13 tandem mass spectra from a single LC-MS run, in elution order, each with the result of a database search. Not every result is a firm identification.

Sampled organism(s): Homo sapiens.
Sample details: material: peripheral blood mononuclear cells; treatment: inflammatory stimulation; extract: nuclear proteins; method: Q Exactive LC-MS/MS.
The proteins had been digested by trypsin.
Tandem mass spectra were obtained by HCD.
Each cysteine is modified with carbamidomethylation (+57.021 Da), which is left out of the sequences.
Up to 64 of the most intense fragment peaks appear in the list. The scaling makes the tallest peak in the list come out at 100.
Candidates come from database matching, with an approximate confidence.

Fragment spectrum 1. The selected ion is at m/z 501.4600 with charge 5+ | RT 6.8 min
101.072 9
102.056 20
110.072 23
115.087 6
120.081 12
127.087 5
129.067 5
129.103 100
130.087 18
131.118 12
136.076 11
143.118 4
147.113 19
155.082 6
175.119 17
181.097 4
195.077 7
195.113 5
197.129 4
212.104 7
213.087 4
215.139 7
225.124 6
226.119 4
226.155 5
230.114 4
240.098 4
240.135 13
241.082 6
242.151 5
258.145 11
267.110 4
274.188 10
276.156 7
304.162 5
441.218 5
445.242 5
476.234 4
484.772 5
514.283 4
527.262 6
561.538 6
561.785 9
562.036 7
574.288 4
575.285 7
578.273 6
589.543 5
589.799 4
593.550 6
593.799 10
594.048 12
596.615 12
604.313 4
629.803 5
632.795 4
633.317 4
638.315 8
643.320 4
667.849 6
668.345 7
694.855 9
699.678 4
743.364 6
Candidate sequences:
1) LQEEKTQEKIQEEERKAEEK picked at isotope +1 (prob. 0.90)
Backbone bonds with an ion: 9 of 19
Protein: Intersectin-2 (ITSN2, Q9NZM3)
Measured neutral mass: 2502.264 Da (M+1 peak)
Labelled peaks: immonium Q at 101.07, immonium E at 102.06, y1-H2O at 129.10, y1-NH3 at 130.09, y1 at 147.11, b2-NH3 at 225.12, b2 at 242.15, y2-H2O at 258.15, y2 at 276.16, y7²⁺ at 445.24, y4 at 476.23, y9²⁺ at 574.29, y10-NH3²⁺ at 629.80, y10²⁺ at 638.32, y16³⁺ at 668.35, y11²⁺ at 694.86

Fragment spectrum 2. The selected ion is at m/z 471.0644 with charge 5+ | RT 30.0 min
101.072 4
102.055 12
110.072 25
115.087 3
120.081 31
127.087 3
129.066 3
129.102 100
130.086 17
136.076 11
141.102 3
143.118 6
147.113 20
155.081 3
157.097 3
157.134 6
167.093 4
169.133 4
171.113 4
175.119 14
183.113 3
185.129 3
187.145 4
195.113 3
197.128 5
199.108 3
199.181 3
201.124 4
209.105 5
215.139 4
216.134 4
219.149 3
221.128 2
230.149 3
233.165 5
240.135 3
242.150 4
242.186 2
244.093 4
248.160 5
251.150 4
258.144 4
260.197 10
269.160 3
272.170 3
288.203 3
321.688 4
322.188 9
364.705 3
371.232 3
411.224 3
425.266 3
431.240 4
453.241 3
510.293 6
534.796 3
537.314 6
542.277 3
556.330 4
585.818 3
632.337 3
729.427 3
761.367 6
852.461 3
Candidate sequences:
1) SKIAHLAGVKDQLTKENEELK (prob. 0.90)
Backbone bonds with an ion: 6 of 20
Protein: Nucleoprotein TPR (TPR, P12270)
Measured neutral mass: 2350.286 Da
Labelled peaks: immonium Q at 101.07, immonium E at 102.06, immonium H at 110.07, y1-H2O at 129.10, y1-NH3 at 130.09, y1 at 147.11, b2-NH3 at 199.11, b2 at 216.13, int(LAG) at 242.15, y2-H2O at 242.19, y2 at 260.20, b5²⁺ at 269.16, int(IAH) at 322.19, y3-H2O at 371.23, y10³⁺ at 411.22, b5 at 537.31, y6 at 761.37

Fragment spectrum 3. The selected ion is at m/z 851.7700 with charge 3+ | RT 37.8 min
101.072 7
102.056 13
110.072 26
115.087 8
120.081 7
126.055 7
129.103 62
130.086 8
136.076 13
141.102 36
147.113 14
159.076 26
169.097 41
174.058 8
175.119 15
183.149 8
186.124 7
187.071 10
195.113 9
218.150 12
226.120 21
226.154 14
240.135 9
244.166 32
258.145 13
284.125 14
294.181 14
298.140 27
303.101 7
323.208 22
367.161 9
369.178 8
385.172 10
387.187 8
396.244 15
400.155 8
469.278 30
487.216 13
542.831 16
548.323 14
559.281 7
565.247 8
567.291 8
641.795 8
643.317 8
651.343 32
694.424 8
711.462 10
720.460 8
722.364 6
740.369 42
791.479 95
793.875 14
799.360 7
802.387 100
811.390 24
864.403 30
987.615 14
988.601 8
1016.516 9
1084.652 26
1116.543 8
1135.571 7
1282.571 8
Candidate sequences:
1) DAPAESVAYHAQNNPPVPPKPQPK picked at isotope +1 (prob. 0.90)
Backbone bonds with an ion: 8 of 23
Protein: Activity-dependent neuroprotector homeobox protein (ADNP, Q9H2P0)
Measured neutral mass: 2552.288 Da (M+1 peak)
Labelled peaks: immonium Q at 101.07, immonium E at 102.06, immonium H at 110.07, y1-H2O at 129.10, y1-NH3 at 130.09, immonium Y at 136.08, y1 at 147.11, a2 at 159.08, b2 at 187.07, y2-H2O at 226.15, int(APA) at 240.14, y2 at 244.17, int(SVA) at 258.15, b3 at 284.13, int(PPV) at 294.18, int(PAE) at 298.14, int(PPK) at 323.21, int(APAE) at 369.18, int(PAES) at 385.17, int(AESV) at 387.19, y7²⁺ at 396.24, y4 at 469.28, y10²⁺ at 542.83, int(PPKPQ) at 548.32, y6 at 694.42, y7 at 791.48, y10 at 1084.65

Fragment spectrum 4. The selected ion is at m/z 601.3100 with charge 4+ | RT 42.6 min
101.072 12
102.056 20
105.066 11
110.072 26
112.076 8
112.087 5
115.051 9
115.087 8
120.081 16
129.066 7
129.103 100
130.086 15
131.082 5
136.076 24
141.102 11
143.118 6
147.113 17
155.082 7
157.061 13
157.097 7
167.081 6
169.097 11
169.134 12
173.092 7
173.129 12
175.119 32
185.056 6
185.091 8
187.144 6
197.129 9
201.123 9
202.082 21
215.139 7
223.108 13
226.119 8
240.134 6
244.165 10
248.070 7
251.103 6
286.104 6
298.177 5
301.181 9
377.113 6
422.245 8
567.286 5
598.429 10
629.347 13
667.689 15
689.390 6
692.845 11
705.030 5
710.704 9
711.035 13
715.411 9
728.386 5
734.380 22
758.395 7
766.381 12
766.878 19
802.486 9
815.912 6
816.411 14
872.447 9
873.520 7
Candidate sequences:
1) SNAEDTLRSKEQAELEAARQR (prob. 0.90)
Backbone bonds with an ion: 8 of 20
Protein: Plectin (PLEC, Q15149)
Measured neutral mass: 2401.211 Da
Labelled peaks: immonium Q at 101.07, immonium E at 102.06, immonium R-NH3 at 112.09, y1 at 175.12, b2-NH3 at 185.06, y5³⁺ at 201.12, b2 at 202.08, y5²⁺ at 301.18, y7²⁺ at 422.25, y16³⁺ at 629.35, y17³⁺ at 667.69, y18³⁺ at 710.70, y18³⁺ iso1 at 711.04, y19³⁺ at 734.38, y13²⁺ at 758.40

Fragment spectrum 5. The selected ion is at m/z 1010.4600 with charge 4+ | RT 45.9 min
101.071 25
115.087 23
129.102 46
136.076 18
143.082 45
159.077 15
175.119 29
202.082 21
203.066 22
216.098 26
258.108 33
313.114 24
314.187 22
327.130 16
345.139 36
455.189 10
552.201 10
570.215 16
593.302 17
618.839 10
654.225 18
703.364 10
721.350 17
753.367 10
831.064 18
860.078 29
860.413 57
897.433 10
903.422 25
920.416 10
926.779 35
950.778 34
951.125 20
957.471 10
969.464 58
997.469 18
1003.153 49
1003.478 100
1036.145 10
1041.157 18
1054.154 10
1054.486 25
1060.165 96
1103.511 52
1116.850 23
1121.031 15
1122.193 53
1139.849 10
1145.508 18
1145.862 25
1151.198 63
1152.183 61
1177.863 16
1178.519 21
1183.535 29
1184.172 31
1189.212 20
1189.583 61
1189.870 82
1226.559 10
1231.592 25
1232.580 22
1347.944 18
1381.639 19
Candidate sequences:
1) AADSQNSGEGNTGAAESSFSQEVSREQQPSSASERQAPR picked at isotope +1 (prob. 0.85)
2) other (prob. 0.15)
Backbone bonds with an ion: 18 of 38
Protein: Nucleoprotein TPR (TPR, P12270)
Measured neutral mass: 4037.811 Da (M+1 peak)
Labelled peaks: immonium Q at 101.07, a2 at 115.09, b2 at 143.08, int(TG) at 159.08, y1 at 175.12, int(NS) at 202.08, int(DS) at 203.07, int(SQ) at 216.10, b3 at 258.11, y5²⁺ at 314.19, b4-H2O at 327.13, b4 at 345.14, b5-H2O at 455.19, b6-NH3 at 570.22, y11²⁺ at 593.30, y13²⁺ at 721.35, y22³⁺ at 831.06, y23³⁺ at 860.08, y23³⁺ iso1 at 860.41, y25³⁺ at 926.78, y27³⁺ at 969.46, y28³⁺ at 1003.15, y29³⁺ at 1041.16, y30³⁺ at 1060.17, y32³⁺ at 1122.19, y33³⁺ at 1151.20, y34³⁺ at 1189.21, b35³⁺ at 1189.87

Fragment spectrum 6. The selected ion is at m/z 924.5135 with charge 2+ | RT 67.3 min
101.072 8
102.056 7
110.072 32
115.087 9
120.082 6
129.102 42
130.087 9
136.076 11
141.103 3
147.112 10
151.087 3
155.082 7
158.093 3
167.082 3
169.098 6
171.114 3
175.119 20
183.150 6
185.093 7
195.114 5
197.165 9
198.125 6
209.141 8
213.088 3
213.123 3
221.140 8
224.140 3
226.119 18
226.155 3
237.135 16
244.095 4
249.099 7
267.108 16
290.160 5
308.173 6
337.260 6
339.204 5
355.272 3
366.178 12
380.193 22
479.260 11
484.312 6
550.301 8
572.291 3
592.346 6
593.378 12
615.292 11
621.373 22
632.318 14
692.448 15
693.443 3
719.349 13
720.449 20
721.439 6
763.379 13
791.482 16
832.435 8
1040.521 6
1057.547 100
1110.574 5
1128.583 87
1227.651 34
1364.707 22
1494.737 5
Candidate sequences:
1) KLLEHVAPQLSPSCLR (prob. 0.99)
Backbone bonds with an ion: 9 of 15
Protein: Signal-induced proliferation-associated protein 1 (SIPA1, Q96FS4)
Measured neutral mass: 1847.012 Da
Labelled peaks: immonium Q at 101.07, immonium E at 102.06, immonium H at 110.07, int(AP-CO) at 141.10, y1-NH3 at 158.09, int(SP-H2O) at 167.08, int(AP) at 169.10, int(VA) at 171.11, y1 at 175.12, int(SP) at 185.09, int(PQ-CO) at 198.13, int(HV-CO) at 209.14, int(PQ) at 226.12, int(HV) at 237.14, int(EH-H2O) at 249.10, int(EH) at 267.11, int(HVA) at 308.17, b3-H2O at 337.26, int(PQL) at 339.20, b3 at 355.27, int(EHV) at 366.18, int(LEH) at 380.19, int(LEHV) at 479.26, b4 at 484.31, a5 at 593.38, y5-NH3 at 615.29, b5 at 621.37, y5 at 632.32, a6 at 692.45, y6 at 719.35, b6 at 720.45, b7 at 791.48, y7 at 832.44, y9-NH3 at 1040.52, y9 at 1057.55, y10-H2O at 1110.57, y10 at 1128.58, y11 at 1227.65, y12 at 1364.71

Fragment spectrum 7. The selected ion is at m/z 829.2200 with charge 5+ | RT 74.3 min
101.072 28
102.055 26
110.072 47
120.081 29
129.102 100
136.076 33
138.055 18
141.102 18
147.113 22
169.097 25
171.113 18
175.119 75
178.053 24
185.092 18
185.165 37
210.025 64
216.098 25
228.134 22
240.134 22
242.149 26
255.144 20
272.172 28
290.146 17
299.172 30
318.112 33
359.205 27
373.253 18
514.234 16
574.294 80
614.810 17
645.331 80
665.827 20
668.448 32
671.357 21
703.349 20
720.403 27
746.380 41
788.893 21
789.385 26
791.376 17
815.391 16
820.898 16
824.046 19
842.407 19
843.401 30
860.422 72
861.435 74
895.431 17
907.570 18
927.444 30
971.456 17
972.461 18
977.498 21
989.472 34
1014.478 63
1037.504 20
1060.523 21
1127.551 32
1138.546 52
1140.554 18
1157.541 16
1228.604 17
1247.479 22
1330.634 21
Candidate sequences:
1) KKLNLAPAATTSNEPSGNNPPTHLSLDPTNAENTASQSPR picked at isotope +1 (prob. 0.85)
2) other (prob. 0.15)
Backbone bonds with an ion: 12 of 39
Protein: Death domain-associated protein 6 (DAXX, Q9UER7)
Measured neutral mass: 4141.064 Da (M+1 peak)
Labelled peaks: immonium Q at 101.07, immonium E at 102.06, immonium H at 110.07, b2²⁺ at 129.10, y1 at 175.12, int(APA) at 240.13, y2-NH3 at 255.14, y2 at 272.17, int(NLA) at 299.17, y3 at 359.21, y5 at 574.29, y6 at 645.33, b6 at 668.45, b14²⁺ at 720.40, y7 at 746.38, y8-H2O at 842.41, y8-NH3 at 843.40, y8 at 860.42, b9 at 907.57, y9-H2O at 971.46, y9-H2O iso1 at 972.46, y9 at 989.47

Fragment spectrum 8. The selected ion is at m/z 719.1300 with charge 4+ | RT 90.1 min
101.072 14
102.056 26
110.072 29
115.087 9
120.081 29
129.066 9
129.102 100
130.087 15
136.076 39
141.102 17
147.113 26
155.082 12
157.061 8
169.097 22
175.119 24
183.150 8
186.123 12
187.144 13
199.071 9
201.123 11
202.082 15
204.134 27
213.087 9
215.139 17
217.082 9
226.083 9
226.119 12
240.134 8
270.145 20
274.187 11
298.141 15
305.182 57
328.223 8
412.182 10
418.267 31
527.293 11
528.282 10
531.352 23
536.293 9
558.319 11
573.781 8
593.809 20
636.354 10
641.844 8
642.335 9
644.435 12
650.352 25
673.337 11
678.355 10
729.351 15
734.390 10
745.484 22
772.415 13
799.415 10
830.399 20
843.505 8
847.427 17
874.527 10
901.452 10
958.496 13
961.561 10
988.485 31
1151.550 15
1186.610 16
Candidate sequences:
1) IREESNTKIDLPAENSNSETIIITGK picked at isotope +1 (prob. 0.90)
Backbone bonds with an ion: 17 of 25
Protein: Vigilin (HDLBP, Q00341)
Measured neutral mass: 2872.491 Da (M+1 peak)
Labelled peaks: immonium E at 102.06, y1-H2O at 129.10, y1-NH3 at 130.09, y1 at 147.11, y2-H2O at 186.12, y4-NH3²⁺ at 201.12, y2 at 204.13, int(PAE) at 298.14, y3 at 305.18, int(TII) at 328.22, int(PAEN) at 412.18, y4 at 418.27, b9-H2O²⁺ at 527.29, b4 at 528.28, y5 at 531.35, b9²⁺ at 536.29, b10²⁺ at 593.81, b11-NH3²⁺ at 641.84, y6 at 644.44, b11²⁺ at 650.35, b6 at 729.35, b13²⁺ at 734.39, y7 at 745.48, b7 at 830.40, b15-NH3²⁺ at 847.43, y8 at 874.53, b8 at 958.50, y9 at 961.56, b10 at 1186.61

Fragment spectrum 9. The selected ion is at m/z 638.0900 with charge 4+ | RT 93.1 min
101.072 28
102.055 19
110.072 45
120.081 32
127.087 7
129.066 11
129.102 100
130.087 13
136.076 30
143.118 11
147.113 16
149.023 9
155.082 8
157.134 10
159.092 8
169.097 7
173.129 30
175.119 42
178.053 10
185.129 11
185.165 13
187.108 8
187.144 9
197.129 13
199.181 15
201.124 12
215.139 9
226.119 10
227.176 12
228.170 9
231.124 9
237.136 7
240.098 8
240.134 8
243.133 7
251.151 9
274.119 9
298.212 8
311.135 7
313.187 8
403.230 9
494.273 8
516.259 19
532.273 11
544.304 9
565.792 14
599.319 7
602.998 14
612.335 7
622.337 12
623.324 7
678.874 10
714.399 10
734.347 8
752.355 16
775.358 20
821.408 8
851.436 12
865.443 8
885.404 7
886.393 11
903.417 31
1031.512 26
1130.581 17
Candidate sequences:
1) DKHIEELQQALIVKQNEELDR picked at isotope +1 (prob. 0.90)
Backbone bonds with an ion: 13 of 20
Protein: Structural maintenance of chromosomes protein 5 (SMC5, Q8IY18)
Measured neutral mass: 2548.331 Da (M+1 peak)
Labelled peaks: immonium Q at 101.07, immonium E at 102.06, immonium H at 110.07, y1 at 175.12, b2-H2O at 226.12, int(ALI) at 298.21, int(QAL) at 313.19, y3 at 403.23, b4 at 494.27, y8²⁺ at 516.26, y4 at 532.27, y9²⁺ at 565.79, y10²⁺ at 622.34, y11²⁺ at 678.87, y12²⁺ at 714.40, b6-H2O at 734.35, b6 at 752.36, y6 at 775.36, b7 at 865.44, y7-H2O at 885.40, y7-NH3 at 886.39, y7 at 903.42, y8 at 1031.51, y9 at 1130.58

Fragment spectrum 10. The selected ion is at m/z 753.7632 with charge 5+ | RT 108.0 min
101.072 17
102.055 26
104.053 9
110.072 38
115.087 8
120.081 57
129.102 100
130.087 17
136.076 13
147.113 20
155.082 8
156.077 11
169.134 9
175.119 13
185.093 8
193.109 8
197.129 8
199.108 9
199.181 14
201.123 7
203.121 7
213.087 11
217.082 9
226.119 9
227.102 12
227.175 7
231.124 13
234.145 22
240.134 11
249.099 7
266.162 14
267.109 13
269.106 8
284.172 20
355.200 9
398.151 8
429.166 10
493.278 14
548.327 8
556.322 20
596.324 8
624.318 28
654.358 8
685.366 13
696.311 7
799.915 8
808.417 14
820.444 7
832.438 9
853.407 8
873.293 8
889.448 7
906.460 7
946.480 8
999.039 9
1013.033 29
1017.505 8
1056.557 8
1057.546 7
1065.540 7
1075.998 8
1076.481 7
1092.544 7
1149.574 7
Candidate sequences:
1) ILEHMPVSNQKPDTDEAEDPEKMLANFESGKHK (prob. 0.90)
Backbone bonds with an ion: 14 of 32
Protein: Probable ATP-dependent RNA helicase DDX23 (DDX23, Q9BUQ8)
Measured neutral mass: 3763.780 Da
Labelled peaks: immonium Q at 101.07, immonium E at 102.06, immonium M at 104.05, immonium H at 110.07, immonium F at 120.08, y1-H2O at 129.10, y1-NH3 at 130.09, y1 at 147.11, a2 at 199.18, b2 at 227.18, y2-H2O at 266.16, y2 at 284.17, int(PEK) at 355.20, int(EHM) at 398.15, int(PDTD) at 429.17, b4 at 493.28, y5 at 556.32, a5 at 596.32, b5 at 624.32, int(PVSNQK) at 654.36, y6 at 685.37, y14-NH3²⁺ at 799.92, y14²⁺ at 808.42, b7 at 820.44, y7 at 832.44, b15²⁺ at 853.41, b8-H2O at 889.45, y8 at 946.48, y9 at 1017.51, b10 at 1149.57

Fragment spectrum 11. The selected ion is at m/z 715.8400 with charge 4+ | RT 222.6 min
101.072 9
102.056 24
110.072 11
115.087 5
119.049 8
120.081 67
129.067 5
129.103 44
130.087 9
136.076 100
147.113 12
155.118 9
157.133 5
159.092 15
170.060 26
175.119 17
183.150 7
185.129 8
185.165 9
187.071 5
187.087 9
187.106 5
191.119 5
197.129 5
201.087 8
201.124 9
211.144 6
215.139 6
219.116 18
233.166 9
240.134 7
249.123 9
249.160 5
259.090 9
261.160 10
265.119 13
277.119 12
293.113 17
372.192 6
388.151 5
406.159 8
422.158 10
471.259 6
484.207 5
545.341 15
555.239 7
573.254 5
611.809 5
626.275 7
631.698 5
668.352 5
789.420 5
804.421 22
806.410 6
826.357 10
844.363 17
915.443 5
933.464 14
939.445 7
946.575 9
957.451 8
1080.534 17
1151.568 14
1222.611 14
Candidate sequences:
1) EDEKAAAEIYEEFLAAFEGSDGNKVK (prob. 0.90)
Backbone bonds with an ion: 12 of 25
Protein: U2 snRNP-associated SURP motif-containing protein (U2SURP, O15042)
Measured neutral mass: 2859.331 Da
Labelled peaks: a1 at 102.06, immonium F at 120.08, y1-H2O at 129.10, y1-NH3 at 130.09, immonium Y at 136.08, y1 at 147.11, int(LA-CO) at 157.13, int(LA) at 185.13, int(EG) at 187.07, int(AE) at 201.09, int(FL-CO) at 233.17, int(EF-CO) at 249.12, int(EE) at 259.09, int(FL) at 261.16, int(YE-CO) at 265.12, int(EF) at 277.12, int(YE) at 293.11, int(EEF-H2O) at 388.15, int(EEF) at 406.16, int(YEE) at 422.16, b4-H2O at 484.21, y5 at 545.34, b5-H2O at 555.24, b5 at 573.25, y12²⁺ at 611.81, b6-H2O at 626.28, y13²⁺ at 668.35, y8 at 804.42, y15²⁺ at 806.41, b8-H2O at 826.36, b8 at 844.36, y9-H2O at 915.44, y9 at 933.46, b9-H2O at 939.45, b9 at 957.45, y10 at 1080.53, y11 at 1151.57, y12 at 1222.61

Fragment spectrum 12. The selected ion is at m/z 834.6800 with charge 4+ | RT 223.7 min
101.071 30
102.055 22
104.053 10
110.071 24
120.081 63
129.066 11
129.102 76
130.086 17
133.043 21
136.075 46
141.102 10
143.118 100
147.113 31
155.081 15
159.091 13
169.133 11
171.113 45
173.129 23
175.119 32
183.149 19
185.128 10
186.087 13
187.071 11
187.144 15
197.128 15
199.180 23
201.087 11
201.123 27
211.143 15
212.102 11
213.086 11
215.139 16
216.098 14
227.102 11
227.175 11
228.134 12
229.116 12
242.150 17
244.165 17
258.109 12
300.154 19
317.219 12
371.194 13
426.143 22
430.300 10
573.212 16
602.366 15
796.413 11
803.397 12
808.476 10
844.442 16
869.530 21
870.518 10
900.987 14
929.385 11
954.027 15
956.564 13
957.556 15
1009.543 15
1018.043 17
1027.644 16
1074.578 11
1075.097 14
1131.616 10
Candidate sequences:
1) GIEACTN[Deamidated]AADALLQCMNVALRPGHDLLLAVK (prob. 0.65)
2) GIEACTNAADALLQCMNVALRPGHDLLLAVK picked at isotope +1 (prob. 0.15)
3) GIEACTNAADALLQ[Deamidated]CMNVALRPGHDLLLAVK (prob. 0.10)
Protein: Exocyst complex component 1 (EXOC1, Q9NV70)
Measured neutral mass: 3334.691 Da
Labelled peaks for the leading candidate: immonium Q at 101.07, immonium E at 102.06, immonium M at 104.05, immonium H at 110.07, y1-H2O at 129.10, y1-NH3 at 130.09, immonium C(cam) at 133.04, a2 at 143.12, y1 at 147.11, b2 at 171.11, int(N[Deamidated]AA) at 258.11, b3 at 300.15, y3 at 317.22, b4 at 371.19, y4 at 430.30, y15²⁺ at 808.48, y17²⁺ at 954.03, y18-NH3²⁺ at 1009.54, y18²⁺ at 1018.04, y19²⁺ at 1074.58

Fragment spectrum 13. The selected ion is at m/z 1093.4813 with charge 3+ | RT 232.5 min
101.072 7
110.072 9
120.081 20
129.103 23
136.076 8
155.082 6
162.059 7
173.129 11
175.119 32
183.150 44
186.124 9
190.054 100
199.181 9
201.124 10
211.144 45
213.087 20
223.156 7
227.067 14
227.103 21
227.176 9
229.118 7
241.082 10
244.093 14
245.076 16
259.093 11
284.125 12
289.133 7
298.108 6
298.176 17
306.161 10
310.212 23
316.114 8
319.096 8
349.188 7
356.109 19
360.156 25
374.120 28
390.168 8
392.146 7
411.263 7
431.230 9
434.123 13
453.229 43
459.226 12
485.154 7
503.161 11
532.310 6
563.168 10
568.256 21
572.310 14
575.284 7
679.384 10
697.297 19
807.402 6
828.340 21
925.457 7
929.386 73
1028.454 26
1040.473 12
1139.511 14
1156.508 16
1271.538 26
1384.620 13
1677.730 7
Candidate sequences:
1) [Acetyl]-M[Oxidation]EDEEGPEYGKPDFVLLDQVTMEDFMR (prob. 0.99)
Backbone bonds with an ion: 15 of 26
Protein: Unconventional myosin-Ig (MYO1G, B0I1T2)
Measured neutral mass: 3277.422 Da
Labelled peaks: immonium Q at 101.07, immonium F at 120.08, immonium Y at 136.08, int(GP) at 155.08, a1 at 162.06, int(VT-CO) at 173.13, y1 at 175.12, int(GK) at 186.12, b1 at 190.05, int(LL-CO) at 199.18, int(VT) at 201.12, int(PD) at 213.09, int(ED-H2O) at 227.07, int(PE) at 227.10, int(LL) at 227.18, int(LD) at 229.12, int(EE-H2O) at 241.08, int(DQ) at 244.09, int(ED) at 245.08, int(EE) at 259.09, int(EGP) at 284.13, y2-NH3 at 289.13, y2 at 306.16, int(EEG) at 316.11, b2 at 319.10, int(YGK) at 349.19, int(EDE-H2O) at 356.11, int(PDF) at 360.16, int(EDE) at 374.12, int(PEY) at 390.17, int(EDF) at 392.15, b3 at 434.12, y3 at 453.23, int(PDFV) at 459.23, int(EDEE) at 503.16, b4 at 563.17, y4 at 568.26, int(PDFVL) at 572.31, int(PEYGK) at 575.28, y5 at 697.30, y6 at 828.34, y7 at 929.39, y8 at 1028.45, y9 at 1156.51, y10 at 1271.54, y11 at 1384.62